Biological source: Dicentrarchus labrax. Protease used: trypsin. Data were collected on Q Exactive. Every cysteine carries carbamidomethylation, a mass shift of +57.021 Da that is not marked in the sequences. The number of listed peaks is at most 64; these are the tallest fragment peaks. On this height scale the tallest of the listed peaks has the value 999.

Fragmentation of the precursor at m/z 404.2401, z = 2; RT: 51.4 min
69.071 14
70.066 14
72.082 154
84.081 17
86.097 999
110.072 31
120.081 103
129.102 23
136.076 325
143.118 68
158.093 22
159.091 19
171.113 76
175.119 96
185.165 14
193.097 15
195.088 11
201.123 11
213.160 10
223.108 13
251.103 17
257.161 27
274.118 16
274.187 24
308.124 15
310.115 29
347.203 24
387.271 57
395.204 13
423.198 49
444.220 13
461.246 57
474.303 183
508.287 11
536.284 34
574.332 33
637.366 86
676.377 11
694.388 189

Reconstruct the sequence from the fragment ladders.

The neutral mass is 806.466 Da for the 2+ precursor at m/z 404.2401.

Stepping through the y ions from the C-terminus, beginning from water plus a proton (19.018):
y1 175.119: +156.101 = R
y2 274.187: +99.068 = V
y3 387.271: +113.084 = L/I
y4 474.303: +87.032 = S
y5 637.366: +163.063 = Y
y6 694.388: +57.022 = G
Step from the last y ion to MH+: 113.08 = L/I

Matched peptide: LGYSLVR. Calculated mass: 806.465 Da. Caveat: nothing in these steps tells L from I.

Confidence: secure, 99%
Interpreted peaks: immonium L/I 86.097 | immonium Y 136.076 | y6 694.388 | y4 474.303 | immonium V 72.082 | y1 175.119 | y5 637.366 | b2 171.113 | a2 143.118 | y3 387.271 | y2-NH3 257.161 | y2 274.187 | y1-NH3 158.093 | internal YS 251.103 | internal GYS 308.124 | internal LV-CO 185.165 | internal YS-CO 223.108 | internal SL 201.123 | y6-H2O 676.377 | internal LV 213.160